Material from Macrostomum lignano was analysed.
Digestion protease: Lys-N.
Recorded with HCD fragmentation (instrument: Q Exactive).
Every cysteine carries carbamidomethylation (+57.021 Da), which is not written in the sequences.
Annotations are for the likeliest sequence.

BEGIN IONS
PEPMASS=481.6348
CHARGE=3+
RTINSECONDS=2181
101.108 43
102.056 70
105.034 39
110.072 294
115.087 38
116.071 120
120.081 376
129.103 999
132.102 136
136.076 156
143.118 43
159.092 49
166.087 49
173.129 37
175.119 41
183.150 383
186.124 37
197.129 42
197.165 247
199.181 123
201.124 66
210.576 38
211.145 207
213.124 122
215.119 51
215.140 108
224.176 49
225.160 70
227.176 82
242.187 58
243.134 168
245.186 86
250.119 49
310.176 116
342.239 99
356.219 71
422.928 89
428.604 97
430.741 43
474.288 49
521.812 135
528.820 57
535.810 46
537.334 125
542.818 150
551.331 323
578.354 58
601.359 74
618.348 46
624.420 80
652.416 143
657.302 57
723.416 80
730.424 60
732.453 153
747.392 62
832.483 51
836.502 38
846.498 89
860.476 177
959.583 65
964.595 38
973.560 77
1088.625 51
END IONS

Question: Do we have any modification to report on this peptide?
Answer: No modifications to list.

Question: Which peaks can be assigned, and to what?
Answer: 551.331 (b(9)++) | 110.072 (immonium H) | 732.453 (y(6)) | 542.818 (b(9)-NH3++) | 132.102 (y(1)) | 342.239 (y(3)) | 846.498 (y(7)) | 245.186 (y(2)) | 227.176 (y(2)-H2O) | 601.359 (y(10)++) | 356.219 (ILE internal) | 225.160 (b(2)-NH3) | 102.056 (immonium E) | 959.583 (y(8)) | 242.187 (b(2)) | 1088.625 (y(9)) | 474.288 (b(8)-NH3++) | 224.176 (b(2)-H2O) | 535.810 (y(9)-H2O++) | 101.108 (a(1)) | 964.595 (b(8))

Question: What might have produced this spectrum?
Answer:
1. KILEINPRHPLI [near certain, 99%]

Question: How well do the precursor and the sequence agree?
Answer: Calculation gives m/z 481.6329, hence an error of +3.9 ppm.

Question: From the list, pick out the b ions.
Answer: b2, b8 and b9.

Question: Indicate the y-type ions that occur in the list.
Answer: y1, y2, y3, y6, y7, y8, y9 and y10.

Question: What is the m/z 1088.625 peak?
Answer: m/z 1088.625 represents y(9), namely the last 9 residues (EINPRHPLI), charge 1+.